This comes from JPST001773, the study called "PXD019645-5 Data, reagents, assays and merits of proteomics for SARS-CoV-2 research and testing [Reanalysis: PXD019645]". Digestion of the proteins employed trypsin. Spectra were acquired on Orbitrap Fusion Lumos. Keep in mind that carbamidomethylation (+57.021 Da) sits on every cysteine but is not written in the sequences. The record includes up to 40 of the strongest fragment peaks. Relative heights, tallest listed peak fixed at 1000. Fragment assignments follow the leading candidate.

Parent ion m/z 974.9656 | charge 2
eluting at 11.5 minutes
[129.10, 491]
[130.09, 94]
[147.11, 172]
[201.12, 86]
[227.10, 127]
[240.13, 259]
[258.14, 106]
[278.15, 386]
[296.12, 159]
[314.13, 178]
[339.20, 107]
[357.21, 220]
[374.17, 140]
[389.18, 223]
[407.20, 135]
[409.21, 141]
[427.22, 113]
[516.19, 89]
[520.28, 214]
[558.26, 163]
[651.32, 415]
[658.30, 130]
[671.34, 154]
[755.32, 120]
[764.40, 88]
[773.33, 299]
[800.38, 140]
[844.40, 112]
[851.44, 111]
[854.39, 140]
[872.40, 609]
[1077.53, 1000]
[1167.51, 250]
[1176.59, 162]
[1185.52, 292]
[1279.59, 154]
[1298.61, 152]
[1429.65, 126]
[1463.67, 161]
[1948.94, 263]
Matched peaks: 147.11 = y1 +K | 278.15 = y2 +M | 407.20 = y3 +E | 520.28 = y4 +L | 651.32 = y5 +M | 764.40 = y6 +I | 851.44 = y7 +S | 1077.53 = y9 +PE | 1176.59 = y10 +V | 1463.67 = y13 +GDD | 258.14 = b2 +KE | 357.21 = b3 +V | 658.30 = b6 +EGD | 773.33 = b7 +D | 872.40 = b8 +V | 1185.52 = b11 +PES | 1298.61 = b12 +I | 1429.65 = b13 +M | 129.10 = y1-H2O | 130.09 = y1-NH3 | 389.18 = y3-H2O | 240.13 = b2-H2O | 339.20 = b3-H2O | 755.32 = b7-H2O | 854.39 = b8-H2O | 1167.51 = b11-H2O | 844.40 = a8 | 201.12 = internal-SI | 227.10 = internal-PE | 296.12 = internal-PES-H2O | 314.13 = internal-PES | 374.17 = internal-MLE | 427.22 = internal-PESI | 558.26 = internal-PESIM | 671.34 = internal-PESIML
Top candidate: KEVEGDDVPESIMLEMK, probability 0.99
PTMs: none | Calculated mass: 1947.9169 Da | Share of listed intensity explained: 91% | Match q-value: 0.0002 | Measured neutral mass: 1947.917 Da | Order taken from the database: K1-E2, G5-D6, P9-E10